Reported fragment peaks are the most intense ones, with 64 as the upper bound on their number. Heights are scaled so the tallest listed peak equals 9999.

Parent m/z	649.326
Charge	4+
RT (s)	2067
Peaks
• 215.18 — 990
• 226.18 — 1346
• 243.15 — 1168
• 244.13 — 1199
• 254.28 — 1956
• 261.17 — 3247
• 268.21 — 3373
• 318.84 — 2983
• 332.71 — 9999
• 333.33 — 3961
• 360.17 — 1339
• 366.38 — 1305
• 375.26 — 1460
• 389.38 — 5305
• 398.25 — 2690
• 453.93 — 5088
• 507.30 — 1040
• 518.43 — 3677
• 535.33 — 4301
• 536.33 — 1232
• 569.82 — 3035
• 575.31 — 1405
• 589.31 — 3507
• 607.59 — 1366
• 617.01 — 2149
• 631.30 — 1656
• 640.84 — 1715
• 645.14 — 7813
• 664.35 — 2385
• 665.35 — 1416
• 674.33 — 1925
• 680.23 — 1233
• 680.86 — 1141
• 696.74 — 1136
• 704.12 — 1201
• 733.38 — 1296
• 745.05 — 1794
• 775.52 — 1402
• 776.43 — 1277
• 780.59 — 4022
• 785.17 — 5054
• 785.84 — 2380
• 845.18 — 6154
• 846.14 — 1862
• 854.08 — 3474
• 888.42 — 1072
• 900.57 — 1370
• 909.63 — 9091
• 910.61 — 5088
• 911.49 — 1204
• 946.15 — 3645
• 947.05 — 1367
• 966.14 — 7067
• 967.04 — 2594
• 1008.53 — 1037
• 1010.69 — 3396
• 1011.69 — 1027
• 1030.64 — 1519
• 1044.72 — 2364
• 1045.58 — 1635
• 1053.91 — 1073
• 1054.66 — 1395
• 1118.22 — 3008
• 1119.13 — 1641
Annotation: 332.71: b(5)²⁺ | 909.63: y(16)²⁺ | 645.14: p-H2O⁴⁺ | 966.14: y(17)²⁺ | 845.18: y(15)²⁺ | 389.38: b(6)²⁺ | 453.93: b(7)²⁺ or y(12)³⁺ | 535.33: b(4) | 780.59: y(14)²⁺ | 518.43: b(8)²⁺ | 946.15: b(16)²⁺ | 854.08: b(14)²⁺ | 1010.69: b(17)²⁺ | 268.21: b(4)²⁺ | 261.17: y(2) | 569.82: b(14)³⁺ | 1118.22: b(19)²⁺ | 398.25: b(3) | 664.35: b(5) | 745.05: y(13)²⁺ | 631.30: b(16)³⁺ | 1030.64: y(18)²⁺ | 575.31: y(5) | 775.52: y(7) | 360.17: y(3) | 680.23: y(12)²⁺ | 536.33: b(4) M+1 | 244.13: y(2)-NH3 | 243.15: y(2)-H2O | 1053.91: b(18)²⁺ | 888.42: y(8)
Likeliest peptide: RIQHELEEAEERADIAESQVNK (near certain, 99%)
Formula: C107H176N34O41
Intensity explained: 63%
Bonds covered: 15 of 21
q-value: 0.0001
Species: Homo sapiens
Measured neutral mass: 2593.275 Da

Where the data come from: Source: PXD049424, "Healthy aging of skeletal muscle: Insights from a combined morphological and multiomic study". Sampled organism(s): Homo sapiens. Label-free proteomic profiling of healthy human skeletal muscle biopsies from two groups, to describe molecular differences in muscle under physiological conditions. The proteomes of the two groups were compared as part of a combined morphological, transcriptomic and proteomic study. The protein sample was treated with trypsin for digestion. The instrument in this experiment was Orbitrap Fusion Lumos; ions were fragmented by HCD. The fragment scans are low resolution (about ±0.5 m/z).